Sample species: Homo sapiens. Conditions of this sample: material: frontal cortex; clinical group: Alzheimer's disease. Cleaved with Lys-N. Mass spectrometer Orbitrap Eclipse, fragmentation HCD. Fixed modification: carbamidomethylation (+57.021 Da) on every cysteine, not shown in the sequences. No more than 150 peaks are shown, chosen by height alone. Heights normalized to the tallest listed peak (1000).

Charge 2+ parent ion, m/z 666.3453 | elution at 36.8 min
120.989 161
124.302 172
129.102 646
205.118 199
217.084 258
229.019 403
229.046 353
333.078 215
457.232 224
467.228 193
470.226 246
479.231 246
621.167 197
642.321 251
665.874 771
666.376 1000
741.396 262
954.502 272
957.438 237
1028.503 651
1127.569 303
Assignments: 205.118: y2 +VS, 642.321: b6, 741.396: b7 +V, 479.231: b9^2 +SE, 1028.503: b10 +A, 1127.569: b11 +V, 470.226: b9-H2O^2, 217.084: int(SE)
Match: KEQANAVSEAVVS [99%]
Modified residues: none
Elemental formula: C55H94N16O22
Error: +2.4 ppm
Intensity explained: 33%
Bond coverage: 5 of 12
Source protein: Gamma-synuclein (SNCG, O76070)
Residues: 60-72
Species: Homo sapiens
Measured neutral mass: 1330.676 Da
Specificity: one end was not made by the enzyme
Order taken from the database: K1-A6, S8-E9, V12-S13